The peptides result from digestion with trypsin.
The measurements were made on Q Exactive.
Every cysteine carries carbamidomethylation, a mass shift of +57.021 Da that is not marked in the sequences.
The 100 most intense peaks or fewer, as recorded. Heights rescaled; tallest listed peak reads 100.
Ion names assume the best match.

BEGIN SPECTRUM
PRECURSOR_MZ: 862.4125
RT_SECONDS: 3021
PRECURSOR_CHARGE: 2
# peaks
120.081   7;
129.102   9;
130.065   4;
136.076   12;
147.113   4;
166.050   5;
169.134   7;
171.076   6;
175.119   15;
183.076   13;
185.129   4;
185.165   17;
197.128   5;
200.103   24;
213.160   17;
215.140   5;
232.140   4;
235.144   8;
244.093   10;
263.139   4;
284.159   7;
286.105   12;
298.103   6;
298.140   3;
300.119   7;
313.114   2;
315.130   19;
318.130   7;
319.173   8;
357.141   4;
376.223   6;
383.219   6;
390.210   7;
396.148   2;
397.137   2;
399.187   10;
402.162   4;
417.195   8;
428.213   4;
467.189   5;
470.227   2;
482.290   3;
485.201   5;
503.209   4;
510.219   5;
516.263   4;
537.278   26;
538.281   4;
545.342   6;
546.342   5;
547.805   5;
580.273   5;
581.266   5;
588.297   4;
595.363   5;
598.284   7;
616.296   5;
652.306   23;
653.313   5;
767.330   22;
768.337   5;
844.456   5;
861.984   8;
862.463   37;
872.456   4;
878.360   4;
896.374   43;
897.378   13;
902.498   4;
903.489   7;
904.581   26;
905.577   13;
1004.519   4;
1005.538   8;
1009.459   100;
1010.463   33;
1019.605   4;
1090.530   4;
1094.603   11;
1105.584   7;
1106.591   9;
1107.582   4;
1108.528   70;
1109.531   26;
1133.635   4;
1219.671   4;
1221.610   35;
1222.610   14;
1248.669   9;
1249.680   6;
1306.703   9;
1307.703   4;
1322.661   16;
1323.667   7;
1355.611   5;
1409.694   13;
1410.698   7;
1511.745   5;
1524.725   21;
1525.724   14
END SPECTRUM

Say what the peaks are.
imm F at 120.081 | y1 at 175.119 | b2-NH3 at 183.076 | internal LV-CO at 185.165 | internal TL-H2O at 197.128 | b2 at 200.103 | internal LV at 213.160 | internal TL at 215.140 | y2 at 232.140 | internal QD at 244.093 | b3-NH3 at 298.103 | b3 at 315.130 | y3 at 319.173 | y4 at 390.210 | b4 at 402.162 | internal DSTL at 417.195 | b5-H2O at 485.201 | b5 at 503.209 | y5 at 537.278 | y5 13C at 538.281 | a6 at 588.297 | b6-H2O at 598.284 | b6 at 616.296 | y6 at 652.306 | y6 13C at 653.313 | y7 at 767.330 | y7 13C at 768.337 | y8-H2O at 878.360 | y8 at 896.374 | y8 13C at 897.378 | y9 at 1009.459 | y9 13C at 1010.463 | y10 at 1108.528 | y10 13C at 1109.531 | y11 at 1221.610 | y11 13C at 1222.610 | y12 at 1322.661 | y12 13C at 1323.667 | y13 at 1409.694 | y13 13C at 1410.698 | y14 at 1524.725 | y14 13C at 1525.724

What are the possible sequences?
AQDSTLVLEDDFASGR - 0.99

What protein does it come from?
FHA domain-containing protein (FRAAL6750, Q0RB15), residues 98 to 113.

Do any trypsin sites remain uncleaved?
No missed cleavages.

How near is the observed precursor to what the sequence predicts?
+2.5 ppm, based on a calculated m/z of 862.4103.